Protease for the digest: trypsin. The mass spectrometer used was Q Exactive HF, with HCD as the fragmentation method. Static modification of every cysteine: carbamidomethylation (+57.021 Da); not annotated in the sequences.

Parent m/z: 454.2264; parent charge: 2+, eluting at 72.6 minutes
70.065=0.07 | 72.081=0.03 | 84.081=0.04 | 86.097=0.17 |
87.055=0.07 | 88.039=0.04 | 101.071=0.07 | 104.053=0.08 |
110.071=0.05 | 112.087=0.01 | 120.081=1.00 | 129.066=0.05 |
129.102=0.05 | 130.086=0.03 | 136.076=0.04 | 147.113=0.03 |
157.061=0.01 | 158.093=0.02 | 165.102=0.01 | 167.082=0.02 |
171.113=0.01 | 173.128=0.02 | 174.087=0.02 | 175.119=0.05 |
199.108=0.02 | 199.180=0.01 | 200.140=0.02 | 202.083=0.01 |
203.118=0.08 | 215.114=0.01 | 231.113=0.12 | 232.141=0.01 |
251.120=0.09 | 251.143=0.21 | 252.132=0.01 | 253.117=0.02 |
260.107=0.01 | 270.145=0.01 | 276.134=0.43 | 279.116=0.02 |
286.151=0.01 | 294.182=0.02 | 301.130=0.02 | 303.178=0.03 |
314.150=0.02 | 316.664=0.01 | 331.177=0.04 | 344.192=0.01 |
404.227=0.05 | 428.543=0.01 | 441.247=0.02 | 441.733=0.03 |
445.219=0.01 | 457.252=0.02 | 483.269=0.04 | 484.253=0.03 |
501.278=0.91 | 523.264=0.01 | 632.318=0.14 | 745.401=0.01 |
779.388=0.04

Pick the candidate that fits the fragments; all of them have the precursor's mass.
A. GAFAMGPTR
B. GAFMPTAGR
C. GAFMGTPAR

Answer: B
Totals of matched b and y ions: 6 for A, 11 for B and 8 for C.

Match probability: 99%
Ion assignments:
- 175.119: y1 +R
- 232.141: y2 +G
- 303.178: y3 +A
- 404.227: y4 +T
- 501.278: y5 +P
- 251.143: y5++
- 632.318: y6 +M
- 316.664: y6++
- 779.388: y7 +F
- 129.066: b2 +GA
- 276.134: b3 +F
- 158.093: y1-NH3
- 215.114: y2-NH3
- 286.151: y3-NH3
- 483.269: y5-H2O
- 484.253: y5-NH3
- 101.071: a2
- 445.219: precursor-H2O++
- 171.113: int. PT-CO
- 199.108: int. PT
- 251.120: int. FM-CO
- 252.132: int. PTA-H2O
- 270.145: int. PTA
- 279.116: int. FM
- 70.065: P immonium
- 104.053: M immonium
- 112.087: R-NH3 immonium
- 120.081: F immonium